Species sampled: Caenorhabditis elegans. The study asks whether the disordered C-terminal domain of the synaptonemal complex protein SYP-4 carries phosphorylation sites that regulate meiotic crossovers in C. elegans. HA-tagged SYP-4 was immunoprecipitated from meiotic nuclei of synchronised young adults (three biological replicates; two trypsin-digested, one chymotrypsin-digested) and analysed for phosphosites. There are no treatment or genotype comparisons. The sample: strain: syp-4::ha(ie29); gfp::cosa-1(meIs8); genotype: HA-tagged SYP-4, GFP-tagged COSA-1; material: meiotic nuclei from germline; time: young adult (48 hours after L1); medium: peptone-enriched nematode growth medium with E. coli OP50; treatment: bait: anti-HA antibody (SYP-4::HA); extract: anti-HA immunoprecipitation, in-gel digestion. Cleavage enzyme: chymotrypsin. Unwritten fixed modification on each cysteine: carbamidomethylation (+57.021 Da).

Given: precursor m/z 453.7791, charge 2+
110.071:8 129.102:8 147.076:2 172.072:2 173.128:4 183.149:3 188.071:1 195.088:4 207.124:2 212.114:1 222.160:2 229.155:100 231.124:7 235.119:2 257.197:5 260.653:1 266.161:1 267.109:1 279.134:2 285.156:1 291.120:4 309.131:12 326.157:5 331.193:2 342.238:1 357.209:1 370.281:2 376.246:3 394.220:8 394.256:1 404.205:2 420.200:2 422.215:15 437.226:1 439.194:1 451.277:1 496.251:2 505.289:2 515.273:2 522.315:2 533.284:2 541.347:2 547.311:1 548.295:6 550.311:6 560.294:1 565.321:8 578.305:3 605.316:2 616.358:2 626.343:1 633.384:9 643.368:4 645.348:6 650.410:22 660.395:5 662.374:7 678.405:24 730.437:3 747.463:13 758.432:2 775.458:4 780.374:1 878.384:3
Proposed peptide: KKHGNIPL
Confidence: 99%
Chemical formula: C41H71N13O10
Calculated mass: 905.5447 Da
Mass error: -1.1 ppm
Share of listed intensity explained: 67%
Measured neutral mass: 905.544 Da
Marked peaks: 229.155 (y2), 342.238 (y3), 257.197 (b2), 394.256 (b3), 451.277 (b4), 565.321 (b5), 678.405 (b6), 775.458 (b7), 376.246 (b3-H2O), 547.311 (b5-H2O), 548.295 (b5-NH3), 660.395 (b6-H2O), 331.193 (b6-NH3 2+), 758.432 (b7-NH3), 650.410 (a6), 747.463 (a7), 172.072 (GN internal), 195.088 (HG internal), 266.161 (KH internal), 285.156 (GNI internal), 309.131 (HGN internal), 422.215 (HGNI internal), 437.226 (KHGN internal), 110.071 (imm(H))